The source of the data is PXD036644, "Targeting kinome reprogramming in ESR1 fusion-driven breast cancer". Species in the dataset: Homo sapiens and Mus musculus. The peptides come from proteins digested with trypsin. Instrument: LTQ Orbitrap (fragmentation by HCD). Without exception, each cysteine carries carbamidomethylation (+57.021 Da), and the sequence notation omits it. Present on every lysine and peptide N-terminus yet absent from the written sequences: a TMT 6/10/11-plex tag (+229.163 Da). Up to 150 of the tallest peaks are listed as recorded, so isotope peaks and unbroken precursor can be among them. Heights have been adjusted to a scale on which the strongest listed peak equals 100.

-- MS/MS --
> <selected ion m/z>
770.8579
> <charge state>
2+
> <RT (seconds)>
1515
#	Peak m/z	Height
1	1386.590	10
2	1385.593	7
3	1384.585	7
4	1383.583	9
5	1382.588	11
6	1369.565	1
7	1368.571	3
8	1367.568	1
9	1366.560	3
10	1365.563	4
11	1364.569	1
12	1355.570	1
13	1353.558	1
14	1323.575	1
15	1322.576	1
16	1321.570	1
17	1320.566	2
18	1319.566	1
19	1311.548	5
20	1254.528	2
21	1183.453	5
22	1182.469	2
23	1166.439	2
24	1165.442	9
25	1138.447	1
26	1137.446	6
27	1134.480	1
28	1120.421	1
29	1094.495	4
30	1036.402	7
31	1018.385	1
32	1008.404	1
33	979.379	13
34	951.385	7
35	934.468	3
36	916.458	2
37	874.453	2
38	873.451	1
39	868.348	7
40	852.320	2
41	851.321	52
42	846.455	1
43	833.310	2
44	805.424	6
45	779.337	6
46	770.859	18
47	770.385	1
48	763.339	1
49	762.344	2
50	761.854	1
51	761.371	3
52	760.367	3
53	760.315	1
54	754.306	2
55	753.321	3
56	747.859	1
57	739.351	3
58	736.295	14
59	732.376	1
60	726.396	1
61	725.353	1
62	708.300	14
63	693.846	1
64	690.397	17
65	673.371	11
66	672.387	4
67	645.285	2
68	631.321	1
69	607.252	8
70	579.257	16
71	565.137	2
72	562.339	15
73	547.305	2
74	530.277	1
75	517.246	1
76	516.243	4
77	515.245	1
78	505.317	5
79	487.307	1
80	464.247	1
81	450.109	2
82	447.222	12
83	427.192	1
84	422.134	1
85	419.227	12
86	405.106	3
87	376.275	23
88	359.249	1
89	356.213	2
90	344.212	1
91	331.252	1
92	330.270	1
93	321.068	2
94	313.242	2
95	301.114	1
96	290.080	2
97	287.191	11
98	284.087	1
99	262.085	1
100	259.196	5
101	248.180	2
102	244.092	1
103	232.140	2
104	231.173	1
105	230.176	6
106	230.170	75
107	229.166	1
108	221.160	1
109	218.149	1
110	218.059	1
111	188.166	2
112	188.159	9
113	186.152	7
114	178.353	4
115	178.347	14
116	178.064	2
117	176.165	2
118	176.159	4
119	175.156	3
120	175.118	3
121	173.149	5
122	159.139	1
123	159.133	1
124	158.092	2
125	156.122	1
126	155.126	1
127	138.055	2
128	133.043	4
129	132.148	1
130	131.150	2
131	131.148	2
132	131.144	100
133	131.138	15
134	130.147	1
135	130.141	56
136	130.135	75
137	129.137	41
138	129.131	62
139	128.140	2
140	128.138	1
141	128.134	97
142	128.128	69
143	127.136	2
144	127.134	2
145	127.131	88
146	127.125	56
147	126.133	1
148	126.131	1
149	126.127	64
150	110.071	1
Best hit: GCCEDQGEK, probability 0.99
Formula: C55[13C]8H103N15[15N]2O23S2
Theoretical neutral mass: 1539.7063 Da
Error: -3.3 ppm
Share of listed intensity explained: 84%
Bonds covered: 8 of 8
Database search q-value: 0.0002
Precursor neutral mass: 1539.701 Da
Order not fixed by the main ion series: none
Marked peaks: reporter (126.127) | reporter (126.131) | reporter (126.133) | reporter (127.125) | reporter (127.131) | reporter (127.134) | reporter (127.136) | reporter (128.128) | reporter (128.134) | reporter (128.138) | reporter (128.140) | reporter (129.131) | reporter (129.137) | reporter (130.135) | reporter (130.141) | reporter (130.147) | reporter (131.138) | reporter (131.144) | reporter (131.148) | reporter (131.150) | reporter iso1 (132.148) | immonium C(cam) (133.043) | whole tag (230.170) | whole tag iso1 (231.173) | internal DQ (244.092) | a1 (259.196) | internal CE-CO (262.085) | b1 (287.191) | internal CE (290.080) | internal DQG (301.114) | internal CC (321.068) | y1-NH3 (359.249) | y1 (376.275) | internal CED (405.106) | a2 (419.227) | b2 (447.222) | internal CCE (450.109) | y2-H2O (487.307) | y2 (505.317) | y3 (562.339) | internal CCED (565.137) | a3 (579.257) | b3 (607.252) | y4-H2O (672.387) | y4-NH3 (673.371) | y4 (690.397) | a4 (708.300) | b4 (736.295) | prec-H2O++ (761.854) | prec-NH3++ (762.344) | prec++ (770.859) | y5 (805.424) | b5-H2O (833.310) | b5 (851.321) | b5 iso1 (852.320) | y6-H2O (916.458) | y6 (934.468) | a6 (951.385) | b6 (979.379) | a7 (1008.404) | b7-H2O (1018.385) | b7 (1036.402) | y7 (1094.495) | a8 (1137.446) | a8 iso1 (1138.447) | b8 (1165.442) | b8 iso1 (1166.439) | y8 (1254.528)